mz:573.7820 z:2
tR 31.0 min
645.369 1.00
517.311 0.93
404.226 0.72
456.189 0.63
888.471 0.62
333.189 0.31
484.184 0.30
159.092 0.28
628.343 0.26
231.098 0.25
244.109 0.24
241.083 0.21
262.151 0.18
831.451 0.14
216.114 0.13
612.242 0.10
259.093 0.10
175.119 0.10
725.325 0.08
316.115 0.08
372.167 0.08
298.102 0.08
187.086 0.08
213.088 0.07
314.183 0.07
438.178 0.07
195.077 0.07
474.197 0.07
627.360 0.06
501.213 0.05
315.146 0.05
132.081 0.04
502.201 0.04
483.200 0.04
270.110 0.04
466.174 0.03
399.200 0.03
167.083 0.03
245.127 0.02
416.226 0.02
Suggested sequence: Q(deam)EGWQLAASR - confident
Elemental formula: C49H75N15O17; Calculated monoisotopic mass: 1145.5465 Da; Error: +2.5 ppm; Matched intensity: 84%; Cleavages seen: 8 of 9; Protein match: Decapping and exoribonuclease protein (DXO, O77932); Organism: Homo sapiens; Neutral mass: 1145.549 Da; Order taken from the database: Q1-E2
Interpreted peaks: 159.092 [imm(W)], 175.119 [y1+], 216.114 [int. GW-CO], 231.098 [a2+], 241.083 [b2-H2O+], 244.109 [int. GW], 245.127 [y2-NH3+], 259.093 [b2+], 262.151 [y2+], 298.102 [b3-H2O+], 314.183 [y6-H2O++], 315.146 [int. WQ], 316.115 [b3+], 333.189 [y3+], 372.167 [int. GWQ], 404.226 [y4+], 416.226 [y7++], 484.184 [b4-H2O+], 501.213 [int. EGWQ], 517.311 [y5+], 612.242 [b5-H2O+], 627.360 [y6-H2O+], 628.343 [y6-NH3+], 645.369 [y6+], 725.325 [b6-H2O+], 831.451 [y7+], 888.471 [y8+]

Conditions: Source organism: Homo sapiens. Proteins were cut into peptides with trypsin. The fragmentation method was HCD.